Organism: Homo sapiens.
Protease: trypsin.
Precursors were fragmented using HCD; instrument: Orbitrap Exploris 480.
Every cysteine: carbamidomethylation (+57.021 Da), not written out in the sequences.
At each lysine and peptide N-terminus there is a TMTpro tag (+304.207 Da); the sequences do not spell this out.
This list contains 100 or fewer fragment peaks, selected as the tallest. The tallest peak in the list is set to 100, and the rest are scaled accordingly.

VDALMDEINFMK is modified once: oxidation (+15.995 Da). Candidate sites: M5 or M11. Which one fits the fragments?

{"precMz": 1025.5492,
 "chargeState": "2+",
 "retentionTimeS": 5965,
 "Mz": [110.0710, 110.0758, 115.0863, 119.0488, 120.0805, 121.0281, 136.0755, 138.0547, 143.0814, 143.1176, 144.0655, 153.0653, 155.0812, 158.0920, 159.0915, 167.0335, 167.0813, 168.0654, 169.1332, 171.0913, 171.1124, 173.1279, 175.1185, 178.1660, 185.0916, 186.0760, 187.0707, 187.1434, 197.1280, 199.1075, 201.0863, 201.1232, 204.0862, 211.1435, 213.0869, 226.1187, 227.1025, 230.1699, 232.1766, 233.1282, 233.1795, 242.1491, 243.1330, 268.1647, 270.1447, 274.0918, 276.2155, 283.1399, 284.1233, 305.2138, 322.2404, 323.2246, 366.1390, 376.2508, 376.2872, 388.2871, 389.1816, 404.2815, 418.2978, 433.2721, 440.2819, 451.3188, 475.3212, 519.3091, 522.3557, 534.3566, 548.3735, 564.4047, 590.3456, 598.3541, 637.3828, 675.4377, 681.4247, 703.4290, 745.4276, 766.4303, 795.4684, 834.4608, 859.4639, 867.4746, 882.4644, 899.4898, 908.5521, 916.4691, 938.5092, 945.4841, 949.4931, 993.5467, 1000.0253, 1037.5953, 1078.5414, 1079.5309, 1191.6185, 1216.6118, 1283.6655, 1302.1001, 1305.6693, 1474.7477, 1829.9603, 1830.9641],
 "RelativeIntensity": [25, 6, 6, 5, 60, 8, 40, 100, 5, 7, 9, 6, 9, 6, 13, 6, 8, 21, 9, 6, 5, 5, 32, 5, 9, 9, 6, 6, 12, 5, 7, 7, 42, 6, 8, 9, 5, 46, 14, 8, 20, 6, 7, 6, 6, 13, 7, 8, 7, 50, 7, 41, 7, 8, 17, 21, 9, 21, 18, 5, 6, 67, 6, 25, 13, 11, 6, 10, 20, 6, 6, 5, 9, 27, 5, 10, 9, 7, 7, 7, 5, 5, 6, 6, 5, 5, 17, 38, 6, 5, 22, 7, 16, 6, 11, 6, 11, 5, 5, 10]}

site: M11 | peptide: VDALMDEINFM(+15.99)K. b6 at 949.4931, b7 at 1078.5414 and b8 at 1191.6185 can be explained by M11 but not by M5.

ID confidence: 90%
Ion assignments: y1 = 451.3188 | y2 = 598.3541 | y3 = 745.4276 | y4 = 859.4639 | y7 = 1216.6118 | b1 = 404.2815 | b2 = 519.3091 | b3 = 590.3456 | b4 = 703.4290 | b5 = 834.4608 | b6 = 949.4931 | b7 = 1078.5414 | b8 = 1191.6185 | b9 = 1305.6693 | y2-CH4SO = 534.3566 | y3-CH4SO = 681.4247 | y4-CH4SO = 795.4684 | y5-CH4SO = 908.5521 | y6-CH4SO = 1037.5953 | y8-CH4SO = 1283.6655 | a1 = 376.2872 | a4 = 675.4377 | precursor-CH4SO^2 = 993.5467 | immonium F = 120.0805 | intact tag = 305.2138